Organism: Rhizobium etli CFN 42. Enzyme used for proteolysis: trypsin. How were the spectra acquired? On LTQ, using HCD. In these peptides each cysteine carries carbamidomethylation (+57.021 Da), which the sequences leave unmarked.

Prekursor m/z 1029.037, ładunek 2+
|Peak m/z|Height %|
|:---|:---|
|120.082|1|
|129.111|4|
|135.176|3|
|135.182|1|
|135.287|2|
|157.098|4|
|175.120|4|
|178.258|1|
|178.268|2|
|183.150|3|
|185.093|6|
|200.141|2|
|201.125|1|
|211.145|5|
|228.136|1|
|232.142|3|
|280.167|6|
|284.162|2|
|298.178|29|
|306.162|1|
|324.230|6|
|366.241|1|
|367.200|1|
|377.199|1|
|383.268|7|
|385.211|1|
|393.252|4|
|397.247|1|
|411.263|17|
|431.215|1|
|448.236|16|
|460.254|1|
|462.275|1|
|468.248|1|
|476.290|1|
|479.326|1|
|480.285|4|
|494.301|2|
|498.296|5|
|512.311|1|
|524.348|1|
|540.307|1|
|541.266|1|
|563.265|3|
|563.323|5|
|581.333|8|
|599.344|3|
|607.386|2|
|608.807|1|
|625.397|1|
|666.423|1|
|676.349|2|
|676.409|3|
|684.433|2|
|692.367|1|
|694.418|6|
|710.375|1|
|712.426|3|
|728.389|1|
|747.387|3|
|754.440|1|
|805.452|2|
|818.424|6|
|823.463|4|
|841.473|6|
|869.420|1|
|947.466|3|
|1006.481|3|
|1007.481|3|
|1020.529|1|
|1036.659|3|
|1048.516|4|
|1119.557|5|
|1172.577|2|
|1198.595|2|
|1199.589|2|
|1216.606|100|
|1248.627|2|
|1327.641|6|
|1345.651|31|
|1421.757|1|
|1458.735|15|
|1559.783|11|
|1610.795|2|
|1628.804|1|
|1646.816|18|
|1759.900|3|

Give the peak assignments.
  175.120 y1 +R
  306.162 y2 +M
  377.199 y3 +A
  448.236 y4 +A
  563.265 y5 +D
  676.349 y6 +I
  747.387 y7 +A
  818.424 y8 +A
  947.466 y9 +E
  1048.516 y10 +T
  1119.557 y11 +A
  1216.606 y12 +P
  608.807 y12++
  1345.651 y13 +E
  1458.735 y14 +L
  1559.783 y15 +T
  1646.816 y16 +S
  1759.900 y17 +L
  185.093 b2 +SP
  298.178 b3 +L
  411.263 b4 +L
  498.296 b5 +S
  599.344 b6 +T
  712.426 b7 +L
  841.473 b8 +E
  1198.595 y12-H2O
  1199.589 y12-NH3
  1327.641 y13-H2O
  1628.804 y16-H2O
  280.167 b3-H2O
  393.252 b4-H2O
  480.285 b5-H2O
  581.333 b6-H2O
  694.418 b7-H2O
  823.463 b8-H2O
  157.098 a2
  383.268 a4
  684.433 a7
  1020.529 p-NH3++
  183.150 PL-CO internal
  201.125 LS internal
  211.145 PL internal
  324.230 PLL internal
  385.211 EAAI internal
  431.215 STLE internal
  512.311 PLLST internal
  541.266 PATEAA internal
  625.397 PLLSTL internal

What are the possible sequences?
* SPLLSTLEPATEAAIDAAMR (near certain, 99%)